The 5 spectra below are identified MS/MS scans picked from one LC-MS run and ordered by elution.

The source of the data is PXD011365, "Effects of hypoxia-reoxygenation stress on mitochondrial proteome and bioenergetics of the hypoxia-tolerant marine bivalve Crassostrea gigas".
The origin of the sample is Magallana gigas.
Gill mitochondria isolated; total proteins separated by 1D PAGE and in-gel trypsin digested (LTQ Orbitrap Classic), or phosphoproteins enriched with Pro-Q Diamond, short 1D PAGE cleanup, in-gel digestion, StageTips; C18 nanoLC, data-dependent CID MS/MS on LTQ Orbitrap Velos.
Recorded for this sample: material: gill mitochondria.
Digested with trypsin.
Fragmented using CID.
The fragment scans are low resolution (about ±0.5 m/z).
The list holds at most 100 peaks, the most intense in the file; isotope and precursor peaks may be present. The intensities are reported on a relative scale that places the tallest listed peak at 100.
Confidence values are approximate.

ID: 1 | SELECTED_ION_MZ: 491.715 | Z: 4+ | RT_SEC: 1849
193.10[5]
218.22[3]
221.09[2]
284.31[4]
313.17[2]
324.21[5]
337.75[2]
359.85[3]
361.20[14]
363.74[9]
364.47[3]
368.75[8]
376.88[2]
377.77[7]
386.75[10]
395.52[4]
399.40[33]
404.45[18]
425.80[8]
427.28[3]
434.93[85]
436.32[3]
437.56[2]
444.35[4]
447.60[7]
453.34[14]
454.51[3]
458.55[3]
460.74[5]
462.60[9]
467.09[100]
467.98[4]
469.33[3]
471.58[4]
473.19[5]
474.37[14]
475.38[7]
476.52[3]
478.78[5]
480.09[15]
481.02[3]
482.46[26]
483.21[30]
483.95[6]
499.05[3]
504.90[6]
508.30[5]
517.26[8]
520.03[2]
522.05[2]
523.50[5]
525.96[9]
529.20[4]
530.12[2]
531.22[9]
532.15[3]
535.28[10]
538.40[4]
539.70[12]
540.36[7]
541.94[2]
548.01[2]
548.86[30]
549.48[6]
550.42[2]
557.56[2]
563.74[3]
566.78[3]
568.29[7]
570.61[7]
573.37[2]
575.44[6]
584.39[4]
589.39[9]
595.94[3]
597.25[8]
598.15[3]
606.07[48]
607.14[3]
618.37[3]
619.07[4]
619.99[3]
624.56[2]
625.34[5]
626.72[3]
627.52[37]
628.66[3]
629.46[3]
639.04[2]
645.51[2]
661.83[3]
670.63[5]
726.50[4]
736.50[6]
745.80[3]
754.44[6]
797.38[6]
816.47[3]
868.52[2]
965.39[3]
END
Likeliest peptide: HDAEN(deam)GENDIAAHDIGER
Chance of being right: 0.95
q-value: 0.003
Peak labels: 324.21 [b3], 361.20 [y3], 363.74 [y6^2], 399.40 [y7^2], 404.45 [y11^3], 434.93 [b8^2 or y8^2], 453.34 [b4], 454.51 [b4 M+1], 474.37 [y4], 482.46 [y9-18^2], 539.70 [b10-18^2 or y10-18^2], 548.86 [y10^2 or b10^2], 568.29 [b5], 589.39 [y5], 606.07 [y11^2], 625.34 [b6], 726.50 [y6], 754.44 [b7], 797.38 [y7]

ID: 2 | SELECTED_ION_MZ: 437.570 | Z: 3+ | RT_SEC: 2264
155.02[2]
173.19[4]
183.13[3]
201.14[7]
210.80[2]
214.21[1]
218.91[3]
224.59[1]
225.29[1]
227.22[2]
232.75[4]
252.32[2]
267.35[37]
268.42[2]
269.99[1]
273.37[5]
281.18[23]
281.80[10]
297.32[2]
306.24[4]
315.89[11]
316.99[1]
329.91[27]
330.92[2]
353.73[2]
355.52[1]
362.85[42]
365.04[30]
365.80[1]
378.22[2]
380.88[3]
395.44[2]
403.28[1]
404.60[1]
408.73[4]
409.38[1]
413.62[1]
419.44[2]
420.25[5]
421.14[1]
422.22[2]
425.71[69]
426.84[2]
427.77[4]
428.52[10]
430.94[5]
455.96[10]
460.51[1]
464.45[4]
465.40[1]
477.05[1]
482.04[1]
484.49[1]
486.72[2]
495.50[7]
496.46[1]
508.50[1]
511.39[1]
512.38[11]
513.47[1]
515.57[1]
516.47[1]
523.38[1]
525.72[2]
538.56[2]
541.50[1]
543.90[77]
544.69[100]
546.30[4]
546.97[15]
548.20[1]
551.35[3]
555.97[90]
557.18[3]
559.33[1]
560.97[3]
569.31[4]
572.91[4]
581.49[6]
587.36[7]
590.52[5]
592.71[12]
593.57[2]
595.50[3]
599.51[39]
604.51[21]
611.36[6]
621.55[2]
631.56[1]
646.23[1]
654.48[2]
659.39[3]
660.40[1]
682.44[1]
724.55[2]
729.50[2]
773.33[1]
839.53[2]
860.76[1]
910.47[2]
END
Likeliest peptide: LSSLADLPETHK
Chance of being right: 0.99
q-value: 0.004
Peak labels: 173.19 [a2], 183.13 [b2-18], 201.14 [b2], 362.85 [y6^2], 365.04 [y10-18^3], 420.25 [y7^2], 455.96 [y8^2], 512.38 [y9^2], 546.97 [y10-18^2], 555.97 [y10^2], 569.31 [b6-18], 587.36 [b6], 599.51 [y11^2], 611.36 [y5], 724.55 [y6]

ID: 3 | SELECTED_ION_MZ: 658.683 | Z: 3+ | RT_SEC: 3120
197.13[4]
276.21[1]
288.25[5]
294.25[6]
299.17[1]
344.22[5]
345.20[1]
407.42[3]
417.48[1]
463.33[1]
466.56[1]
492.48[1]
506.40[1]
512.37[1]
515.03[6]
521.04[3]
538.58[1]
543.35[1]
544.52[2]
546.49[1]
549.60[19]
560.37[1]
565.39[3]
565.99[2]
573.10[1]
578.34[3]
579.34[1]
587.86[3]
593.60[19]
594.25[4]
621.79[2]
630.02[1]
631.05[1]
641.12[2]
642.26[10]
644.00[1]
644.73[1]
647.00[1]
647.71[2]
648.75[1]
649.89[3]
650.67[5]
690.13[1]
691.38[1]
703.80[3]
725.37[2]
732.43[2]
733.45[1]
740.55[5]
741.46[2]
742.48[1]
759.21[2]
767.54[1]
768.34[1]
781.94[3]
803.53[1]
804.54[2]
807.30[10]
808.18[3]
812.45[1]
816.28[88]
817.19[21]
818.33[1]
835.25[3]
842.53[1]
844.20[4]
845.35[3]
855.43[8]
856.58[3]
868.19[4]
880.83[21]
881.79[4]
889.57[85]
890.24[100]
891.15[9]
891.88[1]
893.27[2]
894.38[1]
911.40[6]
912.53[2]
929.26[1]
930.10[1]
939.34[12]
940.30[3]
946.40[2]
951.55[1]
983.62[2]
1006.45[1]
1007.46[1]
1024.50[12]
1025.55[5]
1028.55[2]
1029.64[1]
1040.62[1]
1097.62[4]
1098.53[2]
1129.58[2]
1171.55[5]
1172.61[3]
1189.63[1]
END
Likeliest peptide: PVFPQYLTPKQEEELR
Chance of being right: 0.99
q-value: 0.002
Peak labels: 197.13 [b2], 288.25 [y2], 344.22 [b3], 515.03 [y8^2], 565.39 [y9^2], 593.60 [y14^3], 642.26 [b11-17^2], 807.30 [y13-18^2 or y13-17^2], 816.28 [y13^2], 844.20 [b14^2], 880.83 [y14-18^2 or y14-17^2], 889.57 [y14^2], 939.34 [y15^2], 1028.55 [y8], 1029.64 [y8 M+1], 1171.55 [b10], 1172.61 [b10 M+1]

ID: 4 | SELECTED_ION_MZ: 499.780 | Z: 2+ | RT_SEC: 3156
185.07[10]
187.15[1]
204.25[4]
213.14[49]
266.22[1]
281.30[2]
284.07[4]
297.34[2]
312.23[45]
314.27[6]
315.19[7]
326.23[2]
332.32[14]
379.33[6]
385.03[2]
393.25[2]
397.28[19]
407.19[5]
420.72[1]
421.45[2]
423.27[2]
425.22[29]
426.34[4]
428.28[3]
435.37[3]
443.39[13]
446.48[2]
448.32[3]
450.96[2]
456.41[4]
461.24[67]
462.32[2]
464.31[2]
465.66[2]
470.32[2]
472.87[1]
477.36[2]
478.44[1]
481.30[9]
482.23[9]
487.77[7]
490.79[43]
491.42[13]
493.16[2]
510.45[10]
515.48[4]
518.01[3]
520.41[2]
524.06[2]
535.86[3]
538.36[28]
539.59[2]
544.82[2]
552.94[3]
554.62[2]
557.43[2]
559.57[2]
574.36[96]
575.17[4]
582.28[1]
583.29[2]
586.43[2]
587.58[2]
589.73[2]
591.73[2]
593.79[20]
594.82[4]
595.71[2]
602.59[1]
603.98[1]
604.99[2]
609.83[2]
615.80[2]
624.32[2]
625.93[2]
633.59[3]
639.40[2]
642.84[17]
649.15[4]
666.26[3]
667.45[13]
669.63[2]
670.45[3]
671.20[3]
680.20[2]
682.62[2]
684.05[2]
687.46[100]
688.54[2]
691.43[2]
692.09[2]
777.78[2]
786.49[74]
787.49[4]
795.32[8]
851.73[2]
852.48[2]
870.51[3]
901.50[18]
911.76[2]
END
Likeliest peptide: PDVLLEQGK
Chance of being right: 0.99
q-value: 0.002
Peak labels: 185.07 [a2], 204.25 [y2], 213.14 [b2], 312.23 [b3], 314.27 [y3-18], 315.19 [y3-17], 332.32 [y3], 397.28 [a4], 407.19 [b4-18], 425.22 [b4], 426.34 [b4 M+1], 461.24 [y4], 462.32 [y4 M+1], 490.79 [prec-18^2], 520.41 [b5-18], 538.36 [b5], 574.36 [y5], 575.17 [y5 M+1], 667.45 [b6], 670.45 [y6-17], 687.46 [y6], 688.54 [y6 M+1], 786.49 [y7], 787.49 [y7 M+1], 795.32 [b7], 852.48 [b8], 901.50 [y8]

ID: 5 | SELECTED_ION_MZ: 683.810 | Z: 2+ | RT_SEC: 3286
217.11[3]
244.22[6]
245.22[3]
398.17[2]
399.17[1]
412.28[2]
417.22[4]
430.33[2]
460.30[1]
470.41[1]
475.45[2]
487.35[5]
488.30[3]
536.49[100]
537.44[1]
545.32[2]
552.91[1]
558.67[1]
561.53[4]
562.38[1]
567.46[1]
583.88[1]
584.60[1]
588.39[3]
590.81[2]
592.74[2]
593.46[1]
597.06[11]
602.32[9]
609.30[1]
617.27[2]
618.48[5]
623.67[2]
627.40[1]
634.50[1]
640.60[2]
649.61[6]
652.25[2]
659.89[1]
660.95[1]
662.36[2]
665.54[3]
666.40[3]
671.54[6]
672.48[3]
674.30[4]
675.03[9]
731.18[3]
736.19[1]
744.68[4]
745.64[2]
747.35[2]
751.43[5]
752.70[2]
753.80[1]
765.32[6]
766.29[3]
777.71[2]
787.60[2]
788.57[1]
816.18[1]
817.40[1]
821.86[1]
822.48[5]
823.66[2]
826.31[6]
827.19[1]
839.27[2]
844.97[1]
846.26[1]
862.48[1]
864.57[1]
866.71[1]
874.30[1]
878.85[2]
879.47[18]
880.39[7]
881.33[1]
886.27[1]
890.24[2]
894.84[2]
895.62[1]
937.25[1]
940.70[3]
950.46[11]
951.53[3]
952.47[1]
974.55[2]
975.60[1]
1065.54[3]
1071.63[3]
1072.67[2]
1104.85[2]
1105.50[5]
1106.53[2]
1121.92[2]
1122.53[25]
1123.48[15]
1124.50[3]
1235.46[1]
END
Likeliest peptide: MLGDAGGYN(deam)GWPK
Chance of being right: 0.95
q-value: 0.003
Peak labels: 217.11 [a2], 244.22 [y2], 245.22 [b2], 417.22 [b4], 487.35 [y4], 488.30 [b5], 545.32 [b6], 602.32 [y5 or b7], 618.48 [y12^2], 675.03 [prec-18^2], 822.48 [y7], 823.66 [y7 M+1], 879.47 [y8], 880.39 [b9], 881.33 [b9 M+1], 950.46 [y9], 951.53 [y9 M+1], 1065.54 [y10], 1122.53 [y11]